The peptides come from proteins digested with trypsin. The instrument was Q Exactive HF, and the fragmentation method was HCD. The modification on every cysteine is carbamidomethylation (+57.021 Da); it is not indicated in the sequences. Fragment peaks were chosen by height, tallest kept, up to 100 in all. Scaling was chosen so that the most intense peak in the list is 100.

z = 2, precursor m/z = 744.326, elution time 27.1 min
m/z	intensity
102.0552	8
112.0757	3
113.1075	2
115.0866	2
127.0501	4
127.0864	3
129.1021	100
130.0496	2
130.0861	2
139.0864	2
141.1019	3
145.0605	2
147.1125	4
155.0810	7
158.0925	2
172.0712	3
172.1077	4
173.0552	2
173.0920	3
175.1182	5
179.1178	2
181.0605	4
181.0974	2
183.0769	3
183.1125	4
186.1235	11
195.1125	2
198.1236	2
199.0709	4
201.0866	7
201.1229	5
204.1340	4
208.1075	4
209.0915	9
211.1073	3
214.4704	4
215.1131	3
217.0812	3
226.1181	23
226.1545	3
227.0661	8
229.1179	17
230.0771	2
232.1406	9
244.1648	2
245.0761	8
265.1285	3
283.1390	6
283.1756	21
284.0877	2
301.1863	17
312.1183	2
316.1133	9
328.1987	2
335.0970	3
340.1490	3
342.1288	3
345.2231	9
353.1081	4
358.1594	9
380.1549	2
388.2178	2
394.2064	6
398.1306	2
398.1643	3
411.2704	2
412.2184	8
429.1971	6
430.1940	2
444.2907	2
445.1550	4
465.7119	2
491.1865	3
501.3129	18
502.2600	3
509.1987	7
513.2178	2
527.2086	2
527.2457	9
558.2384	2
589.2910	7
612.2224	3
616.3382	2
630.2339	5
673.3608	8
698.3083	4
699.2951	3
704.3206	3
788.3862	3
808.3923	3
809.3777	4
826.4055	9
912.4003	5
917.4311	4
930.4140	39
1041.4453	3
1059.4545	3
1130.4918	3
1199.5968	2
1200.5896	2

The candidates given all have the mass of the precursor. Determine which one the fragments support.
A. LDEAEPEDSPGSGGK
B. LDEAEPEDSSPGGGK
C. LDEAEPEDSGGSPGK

C
How many b and y ions does each candidate match? 13 for A, 13 for B and 15 for C.

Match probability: 0.99
Interpreted peaks:
- imm. E, 102.0552
- y1-H2O, 129.1021
- y1-NH3, 130.0861
- y1, 147.1125
- y2-H2O, 186.1235
- a2, 201.1229
- y2, 204.1340
- b2-H2O, 211.1073
- b2, 229.1179
- y3-H2O, 283.1756
- y3, 301.1863
- internal-DEA, 316.1133
- b3-H2O, 340.1490
- internal-PED, 342.1288
- b3, 358.1594
- y4, 388.2178
- b4, 429.1971
- internal-DEAE, 445.1550
- y10++, 465.7119
- y6, 502.2600
- b5, 558.2384
- y7, 589.2910
- y8, 704.3206
- y10-H2O, 912.4003
- y10, 930.4140
- y11-H2O, 1041.4453
- y11, 1059.4545
- y12, 1130.4918